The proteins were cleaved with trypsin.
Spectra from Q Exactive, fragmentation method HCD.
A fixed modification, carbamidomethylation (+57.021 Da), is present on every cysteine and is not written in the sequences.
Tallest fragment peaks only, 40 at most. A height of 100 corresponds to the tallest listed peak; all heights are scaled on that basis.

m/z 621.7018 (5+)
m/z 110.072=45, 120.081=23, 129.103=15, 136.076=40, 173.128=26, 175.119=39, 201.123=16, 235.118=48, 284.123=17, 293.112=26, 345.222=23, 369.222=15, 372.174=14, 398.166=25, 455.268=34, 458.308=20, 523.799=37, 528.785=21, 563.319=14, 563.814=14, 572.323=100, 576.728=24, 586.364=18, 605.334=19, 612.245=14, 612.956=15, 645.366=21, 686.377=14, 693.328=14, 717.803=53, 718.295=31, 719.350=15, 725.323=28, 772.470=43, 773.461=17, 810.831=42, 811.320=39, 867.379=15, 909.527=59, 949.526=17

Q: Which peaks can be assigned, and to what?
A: y1 at 175.119, y3 at 345.222, y4 at 458.308, y5 at 586.364, y7 at 772.470, y8 at 909.527, y8^2 at 455.268, y9^2 at 523.799, y10^2 at 572.323, y12^2 at 686.377, b9^2 at 576.728, b10^2 at 612.245, b12^2 at 717.803, b14^2 at 810.831, b15^2 at 867.379, y10-H2O^2 at 563.319, y10-NH3^2 at 563.814, internal-PH at 235.118, internal-PNEG at 398.166, Imm-H at 110.072, Imm-F at 120.081, Imm-Y at 136.076

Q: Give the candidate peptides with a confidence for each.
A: FDHGTM[Oxidation]FYHAPNEGLIDPHHSVQIGIR
P(correct): 99%

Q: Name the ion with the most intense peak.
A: Assignment for m/z 572.323: y10^2, i.e. the last 10 residues (PHHSVQIGIR), charge 2+.

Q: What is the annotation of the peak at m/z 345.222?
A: At m/z 345.222 the ion is y3, which denotes the last 3 residues (GIR), charge 1+.

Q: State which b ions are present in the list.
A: b9, b10, b12, b14 and b15.